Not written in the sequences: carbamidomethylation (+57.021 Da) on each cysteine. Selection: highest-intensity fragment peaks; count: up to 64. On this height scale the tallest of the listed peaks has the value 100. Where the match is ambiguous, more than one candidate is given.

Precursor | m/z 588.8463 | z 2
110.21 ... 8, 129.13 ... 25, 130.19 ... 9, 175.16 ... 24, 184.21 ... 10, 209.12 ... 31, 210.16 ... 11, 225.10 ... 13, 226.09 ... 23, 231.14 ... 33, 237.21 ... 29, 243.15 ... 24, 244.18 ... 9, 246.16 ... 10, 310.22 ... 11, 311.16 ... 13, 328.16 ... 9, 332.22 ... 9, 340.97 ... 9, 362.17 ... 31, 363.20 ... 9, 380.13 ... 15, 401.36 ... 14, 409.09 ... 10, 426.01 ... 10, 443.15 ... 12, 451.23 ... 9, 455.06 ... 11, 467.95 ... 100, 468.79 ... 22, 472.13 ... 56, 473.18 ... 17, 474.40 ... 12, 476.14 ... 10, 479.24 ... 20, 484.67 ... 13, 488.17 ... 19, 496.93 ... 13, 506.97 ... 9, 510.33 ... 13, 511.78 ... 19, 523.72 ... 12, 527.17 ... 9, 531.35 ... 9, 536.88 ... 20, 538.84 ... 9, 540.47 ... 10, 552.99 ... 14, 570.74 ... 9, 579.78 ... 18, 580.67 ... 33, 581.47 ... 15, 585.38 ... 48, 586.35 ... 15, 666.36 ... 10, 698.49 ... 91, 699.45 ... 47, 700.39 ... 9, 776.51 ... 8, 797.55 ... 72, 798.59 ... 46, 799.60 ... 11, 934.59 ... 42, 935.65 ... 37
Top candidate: NKHVLLAPER
Certainty: 99%
Could also be: nothing close
Modifications: none; Intensity explained: 54%; Cleavages seen: 7 of 9; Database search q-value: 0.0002
Explained peaks: 467.95 (y8^2+); 698.49 (y6); 797.55 (y7); 472.13 (y4); 585.38 (y5); 699.45 (y6 isotope); 798.59 (y7 isotope); 934.59 (y8); 362.17 (b3-H2O); 175.16 (y1); 243.15 (b2); 226.09 (b2-NH3); 479.24 (b4); 579.78 (prec-H2O^2+); 473.18 (y4 isotope); 586.35 (y5 isotope); 401.36 (y3); 225.10 (b2-H2O); 451.23 (a4); 110.21 (Imm-H); 776.51 (b7)

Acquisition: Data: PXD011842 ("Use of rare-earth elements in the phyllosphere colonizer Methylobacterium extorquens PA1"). The biological source of the sample is Methylorubrum extorquens PA1. The sample: strain: PA1; material: bacterial cells. Protein cleavage by trypsin. Tandem mass spectra were obtained on Orbitrap Fusion by means of HCD fragmentation. Fragment m/z values are accurate only to about 0.5.